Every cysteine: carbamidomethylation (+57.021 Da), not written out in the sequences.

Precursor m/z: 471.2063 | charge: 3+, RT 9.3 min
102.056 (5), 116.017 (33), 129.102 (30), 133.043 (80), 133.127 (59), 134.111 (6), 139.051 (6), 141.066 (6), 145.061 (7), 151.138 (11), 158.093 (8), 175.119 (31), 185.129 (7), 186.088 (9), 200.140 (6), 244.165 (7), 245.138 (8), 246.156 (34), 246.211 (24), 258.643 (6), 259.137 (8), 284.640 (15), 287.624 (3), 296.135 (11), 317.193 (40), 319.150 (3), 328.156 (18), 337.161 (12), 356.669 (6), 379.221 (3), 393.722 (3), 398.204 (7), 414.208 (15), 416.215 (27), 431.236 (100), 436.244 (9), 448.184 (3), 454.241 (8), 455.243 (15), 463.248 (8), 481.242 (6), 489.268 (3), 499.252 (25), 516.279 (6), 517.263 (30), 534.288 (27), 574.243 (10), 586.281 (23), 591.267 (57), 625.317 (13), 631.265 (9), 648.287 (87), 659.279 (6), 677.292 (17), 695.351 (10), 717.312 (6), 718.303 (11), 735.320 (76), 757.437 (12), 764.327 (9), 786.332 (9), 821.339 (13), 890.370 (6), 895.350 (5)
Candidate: KASETCSGCNAAR
Conf.: 99%
Alternative assignments: none close
Elemental formula: C52H90N20O22S2 | Precursor mass error: -0.7 ppm | Bond coverage: 10 of 12 | Source protein: Protein CBFA2T3 (CBFA2T3, O75081) | Position in protein: 562-574 | Stretches of unproven order: K1-A2, S3-E4
Fragment matches: 175.119: y1 | 246.156: y2 | 317.193: y3 | 431.236: y4 | 591.267: y5 | 296.135: y5 2+ | 648.287: y6 | 735.320: y7 | 895.350: y8 | 448.184: y8 2+ | 200.140: b2 | 416.215: b4 | 517.263: b5 | 259.137: b5 2+ | 677.292: b6 | 764.327: b7 | 821.339: b8 | 158.093: y1-NH3 | 414.208: y4-NH3 | 574.243: y5-NH3 | 287.624: y5-NH3 2+ | 631.265: y6-NH3 | 717.312: y7-H2O | 398.204: b4-H2O | 499.252: b5-H2O | 659.279: b6-H2O | 489.268: a5 | 145.061: internal SG | 186.088: internal NA | 102.056: imm E | 133.043: imm C(cam)

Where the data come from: Sample: Homo sapiens. Conditions of this sample: extract: whole proteome; method: triplex SILAC (light/medium/heavy), basic reversed-phase fractionation, Q Exactive; silac mix: light lenalidomide 1 uM, medium lenalidomide 10 uM, heavy DMSO; fraction: 04. Proteolysis: trypsin. Spectra were acquired by HCD fragmentation.